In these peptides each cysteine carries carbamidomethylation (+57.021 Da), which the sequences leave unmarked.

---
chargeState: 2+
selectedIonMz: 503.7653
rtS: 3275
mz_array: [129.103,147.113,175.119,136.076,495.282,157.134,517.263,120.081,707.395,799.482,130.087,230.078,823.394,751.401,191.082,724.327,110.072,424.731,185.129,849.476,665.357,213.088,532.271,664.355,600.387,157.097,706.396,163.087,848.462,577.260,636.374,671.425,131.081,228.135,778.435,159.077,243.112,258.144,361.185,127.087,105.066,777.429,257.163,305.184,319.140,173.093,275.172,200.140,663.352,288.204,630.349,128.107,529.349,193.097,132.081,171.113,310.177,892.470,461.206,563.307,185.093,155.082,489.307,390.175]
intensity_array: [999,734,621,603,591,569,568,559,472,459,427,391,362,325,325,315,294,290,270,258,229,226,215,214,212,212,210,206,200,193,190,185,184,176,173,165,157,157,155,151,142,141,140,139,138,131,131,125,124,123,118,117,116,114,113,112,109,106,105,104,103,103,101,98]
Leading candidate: TGPN(+0.98)FTIQK
Probability: 0.99
Could also be: none
Calculated mass: 1005.5131 Da | Cleavages seen: 6 of 8 | Protein's organism: Bombyx mori | Observed mass: 1005.516 Da | Residues whose order the peaks leave open: T1-G2, T6-I7
Peaks accounted for: y1 (147.113) | y2 (275.172) | y4 (489.307) | y5 (636.374) | y6 (751.401) | y7 (848.462) | y7(2+) (424.731) | b2 (159.077) | y1-H2O (129.103) | y1-NH3 (130.087) | y2-H2O (257.163) | y2-NH3 (258.144) | y5-NH3(2+) (310.177) | a2 (131.081) | a3 (228.135) | int(PN(+0.98)FT) (461.206) | F immonium (120.081)

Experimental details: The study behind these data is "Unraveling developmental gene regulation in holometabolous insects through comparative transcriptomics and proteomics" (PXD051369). Source species: Bombyx mori. Sample conditions: material: whole animal; time: pupa, day 3 post-pupation; stage: pupa. Enzymatic digestion was performed using trypsin. Instrument used: Orbitrap Exploris 480. Fragmentation used: HCD.